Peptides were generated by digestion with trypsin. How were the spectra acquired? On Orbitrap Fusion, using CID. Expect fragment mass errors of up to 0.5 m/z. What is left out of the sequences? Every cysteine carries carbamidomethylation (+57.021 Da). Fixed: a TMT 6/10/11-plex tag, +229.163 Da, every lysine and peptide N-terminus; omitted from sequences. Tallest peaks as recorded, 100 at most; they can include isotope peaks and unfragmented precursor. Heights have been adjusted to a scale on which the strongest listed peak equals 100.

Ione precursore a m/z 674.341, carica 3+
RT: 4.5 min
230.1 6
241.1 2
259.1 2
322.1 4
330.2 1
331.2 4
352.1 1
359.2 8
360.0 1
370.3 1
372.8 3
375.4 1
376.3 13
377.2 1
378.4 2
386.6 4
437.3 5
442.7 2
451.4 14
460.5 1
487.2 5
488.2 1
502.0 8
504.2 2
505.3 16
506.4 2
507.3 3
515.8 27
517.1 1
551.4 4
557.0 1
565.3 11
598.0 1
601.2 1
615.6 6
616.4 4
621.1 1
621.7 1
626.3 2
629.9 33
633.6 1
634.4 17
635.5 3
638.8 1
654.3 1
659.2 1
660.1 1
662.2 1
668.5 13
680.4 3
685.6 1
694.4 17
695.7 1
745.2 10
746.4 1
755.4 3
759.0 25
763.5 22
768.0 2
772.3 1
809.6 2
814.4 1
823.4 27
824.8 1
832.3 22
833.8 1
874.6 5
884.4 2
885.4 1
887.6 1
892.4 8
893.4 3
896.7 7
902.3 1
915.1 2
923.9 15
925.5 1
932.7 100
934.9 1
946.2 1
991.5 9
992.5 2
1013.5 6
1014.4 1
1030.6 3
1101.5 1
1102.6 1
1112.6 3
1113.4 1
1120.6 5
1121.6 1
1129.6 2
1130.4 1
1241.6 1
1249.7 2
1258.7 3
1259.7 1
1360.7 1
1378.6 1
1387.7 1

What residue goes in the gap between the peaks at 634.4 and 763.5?
The separation is 129.1, consistent with glutamate (E) at residue mass 129.0.

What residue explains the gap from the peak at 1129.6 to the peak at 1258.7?
The difference is 129.1, which corresponds to glutamate (E), residue mass 129.0.

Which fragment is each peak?
| m/z | ion |
|---|---|
| 376.3 | y1 +K |
| 505.3 | y2 +E |
| 634.4 | y3 +E |
| 763.5 | y4 +E |
| 892.4 | y5 +E |
| 991.5 | y6 +V |
| 1120.6 | y7 +E |
| 1249.7 | y8 +E |
| 768.0 | y10++ +RE |
| 832.3 | y11++ +Q |
| 359.2 | b1 +E |
| 322.1 | b3++ +QR |
| 386.6 | b4++ +E |
| 451.4 | b5++ +E |
| 1030.6 | b6 +E |
| 515.8 | b6++ |
| 1129.6 | b7 +V |
| 565.3 | b7++ |
| 1258.7 | b8 +E |
| 629.9 | b8++ |
| 694.4 | b9++ +E |
| 755.4 | b4-NH3 |
| 884.4 | b5-NH3 |
| 1013.5 | b6-NH3 |
| 1112.6 | b7-NH3 |
| 331.2 | a1 |
| 759.0 | b10++ or y10-H2O++ |
| 668.5 | precursor-H2O+++ |
| 360.0 | b1 13C |
| 377.2 | y1 13C |
| 506.4 | y2 13C |
| 635.5 | y3 13C |
| 885.4 | b5-NH3 13C |
| 893.4 | y5 13C |
| 992.5 | y6 13C |
| 1014.4 | b6-NH3 13C |
| 1113.4 | b7-NH3 13C |
| 1121.6 | y7 13C |
| 1130.4 | b7 13C |
| 1259.7 | b8 13C |

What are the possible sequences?
#1 EQREEEVEEEEK [almost certain, 99%]

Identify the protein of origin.
HIRA-interacting protein 3 (HIRIP3, Q9BW71), residues 237 to 248.

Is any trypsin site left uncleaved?
Yes, 1: after R3.

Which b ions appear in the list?
b1, b3, b4, b5, b6, b7, b8 and b9.